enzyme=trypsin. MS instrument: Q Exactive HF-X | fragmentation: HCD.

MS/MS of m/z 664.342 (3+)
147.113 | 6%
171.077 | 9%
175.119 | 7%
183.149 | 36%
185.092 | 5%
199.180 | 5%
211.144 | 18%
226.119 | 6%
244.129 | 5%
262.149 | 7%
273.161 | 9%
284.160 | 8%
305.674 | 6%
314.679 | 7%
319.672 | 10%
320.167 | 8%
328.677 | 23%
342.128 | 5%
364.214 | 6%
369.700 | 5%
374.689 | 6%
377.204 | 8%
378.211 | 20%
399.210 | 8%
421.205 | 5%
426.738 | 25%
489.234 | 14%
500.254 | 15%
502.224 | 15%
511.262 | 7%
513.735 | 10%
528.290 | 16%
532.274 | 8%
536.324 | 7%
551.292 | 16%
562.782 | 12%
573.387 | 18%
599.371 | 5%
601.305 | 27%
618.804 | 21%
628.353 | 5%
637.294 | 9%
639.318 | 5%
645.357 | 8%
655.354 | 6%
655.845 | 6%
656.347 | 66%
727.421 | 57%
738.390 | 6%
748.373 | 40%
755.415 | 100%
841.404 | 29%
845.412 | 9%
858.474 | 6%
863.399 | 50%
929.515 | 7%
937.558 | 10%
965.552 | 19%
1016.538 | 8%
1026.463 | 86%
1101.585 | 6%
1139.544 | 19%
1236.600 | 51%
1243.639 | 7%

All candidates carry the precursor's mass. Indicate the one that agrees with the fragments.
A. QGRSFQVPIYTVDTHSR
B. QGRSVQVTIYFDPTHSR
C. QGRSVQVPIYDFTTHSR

C, peptide QGRSVQVPIYDFTTHSR.

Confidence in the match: 99%
Peak assignments:
b_7: 755.42
y_8: 1026.46
b_6: 656.35
a_7: 727.42
y_10: 1236.60
y_7: 863.40
y_6: 748.37
internal PI-28: 183.15
y_5: 601.31
b_8(2+): 426.74
b_6(2+): 328.68
y_10(2+): 618.80
b_7(2+): 378.21
b_9: 965.55
y_9: 1139.54
internal PI: 211.14
b_5: 528.29
y_4: 500.25
internal PIYD: 489.23
a_9: 937.56
y_8(2+): 513.74
b_6-18(2+): 319.67
y_3: 399.21
b_6-17(2+): 320.17
b_11: 1243.64
y_1: 175.12
b_5-17: 511.26
y_2: 262.15
b_7-17: 738.39
y_6(2+): 374.69
a_6: 628.35
b_6-17: 639.32
b_7-17(2+): 369.70